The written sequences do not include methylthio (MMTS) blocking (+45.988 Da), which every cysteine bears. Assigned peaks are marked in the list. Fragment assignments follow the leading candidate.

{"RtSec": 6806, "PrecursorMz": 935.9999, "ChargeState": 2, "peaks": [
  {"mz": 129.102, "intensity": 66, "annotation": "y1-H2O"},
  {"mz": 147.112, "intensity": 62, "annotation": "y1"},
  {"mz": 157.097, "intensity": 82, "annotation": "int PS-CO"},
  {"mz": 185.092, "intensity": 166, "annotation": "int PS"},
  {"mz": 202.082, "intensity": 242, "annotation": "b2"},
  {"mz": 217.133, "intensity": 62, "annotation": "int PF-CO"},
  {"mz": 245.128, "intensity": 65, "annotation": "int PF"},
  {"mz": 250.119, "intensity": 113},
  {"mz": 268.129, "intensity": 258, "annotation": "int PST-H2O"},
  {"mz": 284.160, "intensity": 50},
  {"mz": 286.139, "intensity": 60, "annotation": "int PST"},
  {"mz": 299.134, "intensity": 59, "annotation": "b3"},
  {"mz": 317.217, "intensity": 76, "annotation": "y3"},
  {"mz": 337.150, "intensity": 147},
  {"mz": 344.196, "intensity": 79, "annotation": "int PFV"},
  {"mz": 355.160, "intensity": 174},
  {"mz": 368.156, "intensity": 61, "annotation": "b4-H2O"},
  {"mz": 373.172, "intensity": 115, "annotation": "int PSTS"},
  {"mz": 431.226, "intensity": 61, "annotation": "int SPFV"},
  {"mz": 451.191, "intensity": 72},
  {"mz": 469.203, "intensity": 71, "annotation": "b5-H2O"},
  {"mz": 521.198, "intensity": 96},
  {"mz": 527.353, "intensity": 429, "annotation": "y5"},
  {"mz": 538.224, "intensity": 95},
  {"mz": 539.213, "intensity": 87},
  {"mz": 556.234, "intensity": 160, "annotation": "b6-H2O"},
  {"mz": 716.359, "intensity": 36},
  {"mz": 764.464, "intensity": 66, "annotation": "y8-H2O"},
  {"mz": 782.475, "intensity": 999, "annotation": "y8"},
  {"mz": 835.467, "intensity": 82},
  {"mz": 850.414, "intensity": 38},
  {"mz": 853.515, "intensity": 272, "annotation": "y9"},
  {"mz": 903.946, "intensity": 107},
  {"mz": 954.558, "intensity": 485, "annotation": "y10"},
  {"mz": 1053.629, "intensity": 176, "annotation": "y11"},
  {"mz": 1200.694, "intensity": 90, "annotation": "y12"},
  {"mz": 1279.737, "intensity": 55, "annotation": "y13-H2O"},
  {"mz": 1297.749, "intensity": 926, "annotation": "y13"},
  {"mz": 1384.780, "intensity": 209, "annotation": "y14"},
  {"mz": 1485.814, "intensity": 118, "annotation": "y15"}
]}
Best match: SNPSTSPFVTAPGTPIGIK
Certainty: secure, 99%
Calculated monoisotopic mass: 1869.9836 Da
Precursor mass error: +0.9 ppm
Explained intensity: 84%
Bonds covered: 13 of 18
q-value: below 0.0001
Organism: Saccharomyces cerevisiae
Observed mass: 1869.985 Da

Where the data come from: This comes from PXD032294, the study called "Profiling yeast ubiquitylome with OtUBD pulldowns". The sample was prepared from Saccharomyces cerevisiae. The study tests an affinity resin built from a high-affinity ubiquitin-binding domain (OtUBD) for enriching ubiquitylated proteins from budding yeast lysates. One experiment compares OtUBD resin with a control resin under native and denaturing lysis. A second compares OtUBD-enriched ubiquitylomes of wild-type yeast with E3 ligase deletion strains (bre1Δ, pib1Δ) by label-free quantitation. Conditions of this sample: material: whole cell lysate, affinity pulldown eluate; medium: YPD; time: mid-exponential phase. The peptides result from digestion with trypsin. What were the spectra measured on? Q Exactive.